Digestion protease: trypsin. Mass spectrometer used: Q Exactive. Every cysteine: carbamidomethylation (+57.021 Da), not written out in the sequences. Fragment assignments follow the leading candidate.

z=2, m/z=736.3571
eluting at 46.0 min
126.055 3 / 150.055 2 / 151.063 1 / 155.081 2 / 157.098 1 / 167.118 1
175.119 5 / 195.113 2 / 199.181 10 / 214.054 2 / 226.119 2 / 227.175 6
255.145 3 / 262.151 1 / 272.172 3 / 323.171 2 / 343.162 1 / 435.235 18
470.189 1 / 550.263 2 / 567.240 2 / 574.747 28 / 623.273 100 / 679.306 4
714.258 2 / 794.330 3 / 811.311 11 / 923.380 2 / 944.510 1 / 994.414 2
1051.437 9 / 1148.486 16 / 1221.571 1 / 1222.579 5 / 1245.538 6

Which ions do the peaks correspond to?
623.273 -> y11++ | 574.747 -> y10++ | 435.235 -> y3+ | 1148.486 -> y10+ | 199.181 -> a2+ | 1051.437 -> y9+ | 227.175 -> b2+ | 1245.538 -> y11+ | 175.119 -> y1+ | 679.306 -> y5+ | 272.172 -> y2+ | 255.145 -> y2-NH3+ | 794.330 -> y6+ | 923.380 -> y7+ | 155.081 -> int PG | 567.240 -> int PPGAED | 994.414 -> y8+ | 226.119 -> int PGA | 550.263 -> y4+ | 323.171 -> int PPGA | 195.113 -> int PP | 470.189 -> int PGAED | 167.118 -> int PP-CO

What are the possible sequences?
LLPPGAEDEDYPR, 99%

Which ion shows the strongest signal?
It is y11++ at m/z 623.273: the last 11 residues (PPGAEDEDYPR), charge 2+.

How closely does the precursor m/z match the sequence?
Error +0.4 ppm vs. calculated m/z 736.3568.